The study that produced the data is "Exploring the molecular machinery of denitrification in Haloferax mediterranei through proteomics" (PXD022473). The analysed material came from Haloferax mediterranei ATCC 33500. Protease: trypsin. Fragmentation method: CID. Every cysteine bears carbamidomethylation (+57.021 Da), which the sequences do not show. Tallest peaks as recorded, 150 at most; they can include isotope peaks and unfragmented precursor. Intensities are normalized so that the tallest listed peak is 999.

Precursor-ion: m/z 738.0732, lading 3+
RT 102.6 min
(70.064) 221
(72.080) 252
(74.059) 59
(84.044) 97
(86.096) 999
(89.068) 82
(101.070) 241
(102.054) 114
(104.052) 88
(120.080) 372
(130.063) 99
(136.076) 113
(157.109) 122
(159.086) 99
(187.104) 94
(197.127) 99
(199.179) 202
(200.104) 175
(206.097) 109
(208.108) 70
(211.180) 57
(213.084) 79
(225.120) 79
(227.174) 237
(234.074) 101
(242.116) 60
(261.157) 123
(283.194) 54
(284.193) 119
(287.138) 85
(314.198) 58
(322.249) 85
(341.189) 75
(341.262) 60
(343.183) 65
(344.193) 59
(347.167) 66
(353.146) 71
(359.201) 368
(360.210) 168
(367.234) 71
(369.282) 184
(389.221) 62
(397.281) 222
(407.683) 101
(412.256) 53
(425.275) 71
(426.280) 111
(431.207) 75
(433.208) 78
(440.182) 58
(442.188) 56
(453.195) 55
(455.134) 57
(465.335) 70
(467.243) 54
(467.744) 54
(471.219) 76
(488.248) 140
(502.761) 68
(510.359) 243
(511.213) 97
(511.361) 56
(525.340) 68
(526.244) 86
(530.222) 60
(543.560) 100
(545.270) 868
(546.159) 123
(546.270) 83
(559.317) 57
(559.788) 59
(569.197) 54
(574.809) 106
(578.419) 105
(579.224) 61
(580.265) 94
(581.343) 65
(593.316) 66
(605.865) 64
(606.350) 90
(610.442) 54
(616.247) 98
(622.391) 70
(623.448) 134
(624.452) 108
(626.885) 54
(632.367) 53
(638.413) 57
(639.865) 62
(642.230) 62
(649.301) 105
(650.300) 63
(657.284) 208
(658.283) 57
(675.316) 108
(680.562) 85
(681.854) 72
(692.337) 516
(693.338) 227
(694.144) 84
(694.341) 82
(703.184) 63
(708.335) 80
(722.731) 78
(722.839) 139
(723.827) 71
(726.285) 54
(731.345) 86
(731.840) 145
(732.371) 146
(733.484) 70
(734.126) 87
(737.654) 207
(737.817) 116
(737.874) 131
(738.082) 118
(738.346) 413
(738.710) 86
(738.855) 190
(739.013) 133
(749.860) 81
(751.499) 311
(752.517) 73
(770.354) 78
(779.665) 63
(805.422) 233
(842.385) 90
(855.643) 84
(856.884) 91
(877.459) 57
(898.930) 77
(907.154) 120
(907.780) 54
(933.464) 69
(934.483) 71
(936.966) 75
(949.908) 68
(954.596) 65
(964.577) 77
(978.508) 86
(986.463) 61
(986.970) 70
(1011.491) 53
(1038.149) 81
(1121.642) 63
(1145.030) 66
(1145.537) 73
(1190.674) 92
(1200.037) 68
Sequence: LILGLLQPDTGSAQLFGEPSR
Reliability: 0.99
Calculated monoisotopic mass: 2211.1899 Da
Backbone bonds with an ion: 14 of 20
Protein match: Cobalamin import ATP-binding protein BtuD (znuC, I3R776)
Position in protein: 71-91
Neutral mass: 2211.198 Da
Order not fixed by the main ion series: P8-G11, P19-R21
Interpreted peaks: 359.201: y3; 488.248: y4; 545.270: y5; 692.337: y6; 805.422: y7; 933.464: y8; 467.243: y8²⁺; 502.761: y9²⁺; 731.345: y14²⁺; 936.966: y18²⁺; 227.174: b2; 397.281: b4; 510.359: b5; 623.448: b6; 751.499: b7; 1121.642: b11; 157.109: y1-H2O; 341.189: y3-H2O; 471.219: y4-NH3; 675.316: y6-NH3; 722.839: y14-NH3²⁺; 322.249: b3-H2O; 733.484: b7-H2O; 1190.674: b12-H2O; 199.179: a2; 369.282: a4; 200.104: internal AQ; 213.084: internal PD; 261.157: internal LF; 284.193: internal ILG; 412.256: internal GLLQ; 442.188: internal QPDT; 70.064: P immonium; 74.059: T immonium; 84.044: E-H2O immonium; 86.096: L/I immonium; 101.070: Q immonium; 102.054: E immonium; 120.080: F immonium; 467.744: y8²⁺+i; 511.361: b5+i; 546.270: y5+i; 624.452: b6+i; 693.338: y6+i; 694.341: y6+2i; 731.840: y14²⁺+i